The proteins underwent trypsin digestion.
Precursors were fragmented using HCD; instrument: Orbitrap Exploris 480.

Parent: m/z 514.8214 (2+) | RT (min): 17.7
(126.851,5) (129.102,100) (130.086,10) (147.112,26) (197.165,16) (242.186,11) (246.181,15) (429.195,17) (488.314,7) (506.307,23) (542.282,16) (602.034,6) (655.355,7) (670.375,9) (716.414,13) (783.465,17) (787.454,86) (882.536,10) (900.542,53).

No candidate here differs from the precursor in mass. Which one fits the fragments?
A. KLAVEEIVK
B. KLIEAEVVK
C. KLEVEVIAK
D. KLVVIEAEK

KLAVEEIVK, labeled A. Match counts for b and y ions: 10 for A, 7 for B, 5 for C and 5 for D.

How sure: 98%
Annotated peaks: 129.102: y1-H2O, 130.086: y1-NH3, 147.112: y1, 242.186: b2, 246.181: y2, 429.195: AVEE internal, 488.314: y4, 506.307: p-NH3++, 670.375: b6, 716.414: y6, 783.465: b7, 787.454: y7, 882.536: b8, 900.542: y8